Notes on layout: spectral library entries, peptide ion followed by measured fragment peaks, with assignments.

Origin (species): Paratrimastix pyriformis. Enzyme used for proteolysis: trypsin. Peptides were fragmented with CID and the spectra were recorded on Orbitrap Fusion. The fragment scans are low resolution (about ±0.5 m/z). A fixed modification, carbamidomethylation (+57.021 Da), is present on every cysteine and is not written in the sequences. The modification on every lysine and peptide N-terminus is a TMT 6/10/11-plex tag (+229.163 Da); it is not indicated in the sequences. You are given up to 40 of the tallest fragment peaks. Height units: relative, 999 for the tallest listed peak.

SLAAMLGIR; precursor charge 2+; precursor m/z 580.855
230.26 78
317.25 108 b1
328.23 77 y3-NH3
336.67 73
376.31 498
411.30 94
430.25 84 b2
461.78 106
475.43 179
501.37 100 b3
502.48 77
511.89 89
515.31 127
542.14 174
550.77 83
559.82 230
563.11 138
564.24 177
568.65 132
569.35 134
572.25 999
575.01 136
633.84 308
641.37 231
660.32 138 y6
674.37 315
683.30 312
690.41 90
703.39 353 b5
731.50 196 y7
816.42 233 b6
844.51 173 y8
873.52 428 b7
931.66 109
958.60 72 a8
986.60 116 b8
1002.63 171
1003.75 188
1005.50 214
1006.57 258
ID confidence: 99%